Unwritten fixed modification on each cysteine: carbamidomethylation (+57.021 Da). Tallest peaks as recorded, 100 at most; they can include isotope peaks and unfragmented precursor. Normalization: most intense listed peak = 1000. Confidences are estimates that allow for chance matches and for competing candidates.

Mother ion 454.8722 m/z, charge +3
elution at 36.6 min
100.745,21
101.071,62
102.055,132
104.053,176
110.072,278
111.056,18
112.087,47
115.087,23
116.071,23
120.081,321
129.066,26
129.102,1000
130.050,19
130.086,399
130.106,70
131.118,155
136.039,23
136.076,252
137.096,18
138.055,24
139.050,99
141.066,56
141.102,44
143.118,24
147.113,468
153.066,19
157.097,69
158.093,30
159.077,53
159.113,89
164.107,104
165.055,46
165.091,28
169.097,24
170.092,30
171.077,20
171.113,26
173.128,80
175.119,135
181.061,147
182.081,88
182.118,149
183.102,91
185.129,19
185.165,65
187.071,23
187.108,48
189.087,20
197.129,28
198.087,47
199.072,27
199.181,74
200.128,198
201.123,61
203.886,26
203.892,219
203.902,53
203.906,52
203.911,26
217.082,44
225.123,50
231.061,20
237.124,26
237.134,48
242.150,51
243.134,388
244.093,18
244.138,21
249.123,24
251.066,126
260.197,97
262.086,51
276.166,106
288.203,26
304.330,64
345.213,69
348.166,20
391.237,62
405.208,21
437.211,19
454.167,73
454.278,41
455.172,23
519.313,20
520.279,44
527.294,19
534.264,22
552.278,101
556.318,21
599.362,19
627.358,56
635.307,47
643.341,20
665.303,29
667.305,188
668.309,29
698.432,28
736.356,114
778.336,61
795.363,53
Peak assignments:
* 102.06 = immonium E
* 104.05 = immonium M
* 110.07 = immonium H
* 129.10 = y1-H2O
* 130.09 = y1-NH3
* 130.11 = y1-H2O M+1
* 147.11 = y1
* 198.09 = b2-CH4SO
* 260.20 = y2
* 262.09 = b2
* 391.24 = y3
* 437.21 = y7²⁺
* 520.28 = y4
* 635.31 = y5
* 736.36 = y6
Proposed peptide: NM(ox)EVHTDEMLK
Estimated confidence: 99%
PTMs: oxidation on M2 | Chemical formula: C55H91N15O21S2 | Calculated monoisotopic mass: 1361.5955 Da | Share of listed intensity explained: 36% | Backbone bonds with an ion: 8 of 10 | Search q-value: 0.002 | Order not fixed by the main ion series: N1-M2, E3-V4

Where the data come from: Cleaved with trypsin. The data come from Q Exactive.